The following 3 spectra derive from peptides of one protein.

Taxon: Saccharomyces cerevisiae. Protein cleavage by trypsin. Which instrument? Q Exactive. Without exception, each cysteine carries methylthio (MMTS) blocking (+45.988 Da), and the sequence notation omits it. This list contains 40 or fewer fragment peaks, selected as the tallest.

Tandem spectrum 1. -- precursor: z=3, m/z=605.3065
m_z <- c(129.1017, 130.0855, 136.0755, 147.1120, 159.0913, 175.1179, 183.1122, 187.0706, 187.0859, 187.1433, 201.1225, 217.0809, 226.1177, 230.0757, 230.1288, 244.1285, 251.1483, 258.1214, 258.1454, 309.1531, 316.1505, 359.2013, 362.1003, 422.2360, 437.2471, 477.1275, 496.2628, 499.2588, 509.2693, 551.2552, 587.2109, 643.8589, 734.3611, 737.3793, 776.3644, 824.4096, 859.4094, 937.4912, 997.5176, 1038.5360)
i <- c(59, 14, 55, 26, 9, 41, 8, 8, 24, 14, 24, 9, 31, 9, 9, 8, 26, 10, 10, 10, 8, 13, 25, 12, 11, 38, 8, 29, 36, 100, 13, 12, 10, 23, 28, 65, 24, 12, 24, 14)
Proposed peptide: HLGNEPQTLSEVSFQK
Match confidence: 99%
Assignments: 129.1017 (y1-H2O+), 130.0855 (y1-NH3+), 147.1120 (y1+), 183.1122 (int LS-H2O), 201.1225 (int LS), 217.0809 (int SE), 226.1177 (int PQ), 251.1483 (b2+), 258.1454 (y2-NH3+), 316.1505 (int SEV), 422.2360 (y3+), 509.2693 (y4+), 551.2552 (b5+), 737.3793 (y6+), 776.3644 (b7+), 824.4096 (y7+), 937.4912 (y8+), 1038.5360 (y9+)

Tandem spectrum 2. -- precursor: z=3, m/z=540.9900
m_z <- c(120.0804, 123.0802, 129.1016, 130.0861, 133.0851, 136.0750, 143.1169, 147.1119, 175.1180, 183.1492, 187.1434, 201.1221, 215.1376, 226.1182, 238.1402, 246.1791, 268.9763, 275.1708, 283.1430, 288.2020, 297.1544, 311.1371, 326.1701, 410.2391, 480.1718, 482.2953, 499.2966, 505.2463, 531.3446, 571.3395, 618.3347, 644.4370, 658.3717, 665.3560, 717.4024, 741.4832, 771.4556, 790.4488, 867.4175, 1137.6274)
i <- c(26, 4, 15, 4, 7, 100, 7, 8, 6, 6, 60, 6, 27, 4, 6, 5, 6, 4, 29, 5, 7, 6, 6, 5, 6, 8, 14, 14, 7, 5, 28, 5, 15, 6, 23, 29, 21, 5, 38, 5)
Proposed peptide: AHPQALVYPLTVAIK
Match confidence: 90%
Assignments: 129.1016 (y1-H2O+), 130.0861 (y1-NH3+), 136.0750 (Y immonium), 147.1119 (y1+), 297.1544 (int PQA), 410.2391 (int PQAL), 482.2953 (int PLTVA), 505.2463 (b5+), 531.3446 (y5+), 618.3347 (b6+), 644.4370 (y6+), 717.4024 (b7+), 741.4832 (y7+)

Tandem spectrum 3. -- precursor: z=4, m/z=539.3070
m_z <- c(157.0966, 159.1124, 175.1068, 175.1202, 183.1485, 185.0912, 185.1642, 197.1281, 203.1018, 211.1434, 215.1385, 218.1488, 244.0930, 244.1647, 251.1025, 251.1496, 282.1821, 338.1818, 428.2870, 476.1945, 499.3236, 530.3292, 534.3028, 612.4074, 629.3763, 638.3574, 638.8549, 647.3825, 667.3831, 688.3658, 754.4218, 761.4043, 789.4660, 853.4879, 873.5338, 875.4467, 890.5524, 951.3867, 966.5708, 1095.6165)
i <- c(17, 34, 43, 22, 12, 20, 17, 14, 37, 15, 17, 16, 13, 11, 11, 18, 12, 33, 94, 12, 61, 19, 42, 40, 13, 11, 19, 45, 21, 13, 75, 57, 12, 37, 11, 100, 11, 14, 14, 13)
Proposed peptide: IHSPVLVNQAELVSHELIR
Match confidence: 99%
Assignments: 175.1202 (y1+), 251.1496 (b2+), 338.1818 (b3+), 530.3292 (y4+), 534.3028 (b5+), 629.3763 (b6-H2O+), 638.8549 (y11-H2O++), 647.3825 (b6+), 667.3831 (y5+), 754.4218 (y6+), 853.4879 (y7+), 966.5708 (y8+), 1095.6165 (y9+)

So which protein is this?
Serine/threonine-protein kinase TOR1 (TOR1, P35169).